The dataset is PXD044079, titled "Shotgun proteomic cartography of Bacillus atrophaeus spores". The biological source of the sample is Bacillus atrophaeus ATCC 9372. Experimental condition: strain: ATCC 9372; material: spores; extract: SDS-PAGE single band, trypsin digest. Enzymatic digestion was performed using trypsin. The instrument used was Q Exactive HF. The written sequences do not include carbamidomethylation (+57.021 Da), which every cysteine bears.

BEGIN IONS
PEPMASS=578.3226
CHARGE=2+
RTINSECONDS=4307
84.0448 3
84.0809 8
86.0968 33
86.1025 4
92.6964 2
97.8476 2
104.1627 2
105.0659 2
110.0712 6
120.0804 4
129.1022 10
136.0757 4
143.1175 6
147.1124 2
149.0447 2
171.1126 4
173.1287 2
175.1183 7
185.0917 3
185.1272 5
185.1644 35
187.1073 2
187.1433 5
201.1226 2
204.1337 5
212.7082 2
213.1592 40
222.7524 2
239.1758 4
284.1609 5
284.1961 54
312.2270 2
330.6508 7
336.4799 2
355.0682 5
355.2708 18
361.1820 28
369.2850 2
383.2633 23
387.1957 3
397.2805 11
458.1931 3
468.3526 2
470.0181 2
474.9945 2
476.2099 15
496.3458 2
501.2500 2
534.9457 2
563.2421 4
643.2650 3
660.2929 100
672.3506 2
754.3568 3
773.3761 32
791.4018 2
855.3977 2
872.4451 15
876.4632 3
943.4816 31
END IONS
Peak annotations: {"175.1183": "y1", "361.1820": "y3", "476.2099": "y4", "563.2421": "y5", "660.2929": "y6", "330.6508": "y6(2+)", "773.3761": "y7", "387.1957": "y7(2+)", "872.4451": "y8", "943.4816": "y9", "213.1592": "b2", "284.1961": "b3", "383.2633": "b4", "496.3458": "b5", "458.1931": "y4-H2O", "643.2650": "y6-NH3", "185.1644": "a2", "355.2708": "a4", "468.3526": "a5", "143.1175": "int. AV-CO", "171.1126": "int. AV", "185.0917": "int. PS", "185.1272": "int. LA", "397.2805": "int. LAVI", "84.0448": "Imm-E-H2O", "86.0968": "Imm-L/I"}
Candidate: VLAVIPSN[Deamidated]GER, probability 0.99
Modifications: deamidation on N8
Share of listed intensity explained: 82%
Bond coverage: 8 of 10
Measured neutral mass: 1154.631 Da
Order not fixed by the main ion series: V1-L2, G9-E10